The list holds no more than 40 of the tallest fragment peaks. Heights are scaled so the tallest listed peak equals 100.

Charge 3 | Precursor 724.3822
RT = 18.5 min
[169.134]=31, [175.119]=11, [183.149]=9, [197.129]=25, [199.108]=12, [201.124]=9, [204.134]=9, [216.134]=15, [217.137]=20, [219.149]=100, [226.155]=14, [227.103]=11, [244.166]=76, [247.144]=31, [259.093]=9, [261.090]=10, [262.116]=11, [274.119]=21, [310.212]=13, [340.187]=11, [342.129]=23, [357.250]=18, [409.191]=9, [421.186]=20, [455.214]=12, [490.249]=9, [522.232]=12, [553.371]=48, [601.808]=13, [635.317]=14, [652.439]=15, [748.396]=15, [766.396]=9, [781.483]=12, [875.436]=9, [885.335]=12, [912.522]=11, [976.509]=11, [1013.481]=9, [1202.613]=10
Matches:
#1 FVASKPLEEEEMEVPVLPK (prob. 90%)
Modifications: none | Calculated mass: 2170.1232 Da | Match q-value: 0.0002 | Source protein: Nuclear pore complex protein Nup153 (NUP153, P49790) | Protein positions: 456-474 | Order not fixed by the main ion series: F1-V2, A3-E11, P15-V16, P18-K19
Assigned peaks:
169.134 int VP-CO
197.129 int VP
216.134 int SK
219.149 a2
226.155 y2-H2O
244.166 y2
247.144 b2
259.093 int EE
261.090 int EM
310.212 int PVL
340.187 int PLE
357.250 y3
553.371 y5
652.439 y6
781.483 y7
912.522 y8

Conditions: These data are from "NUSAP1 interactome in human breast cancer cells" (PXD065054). The sample derives from Homo sapiens. Flag-tagged NUSAP1 was immunoprecipitated from MG132-treated triple-negative breast cancer cells to identify its binding partners. The interactome was used to find transcriptional corepressors that link NUSAP1 to HIF repression. The sample: strain: MDA-MB-231; material: cell lysate; genotype: stable Flag-NUSAP1 expression; health: triple-negative breast cancer; treatment: MG132; dose: 10 µM; time: 6 h; extract: anti-Flag immunoprecipitation. The sample was digested using trypsin. Note that the data were acquired on Q Exactive HF with HCD fragmentation.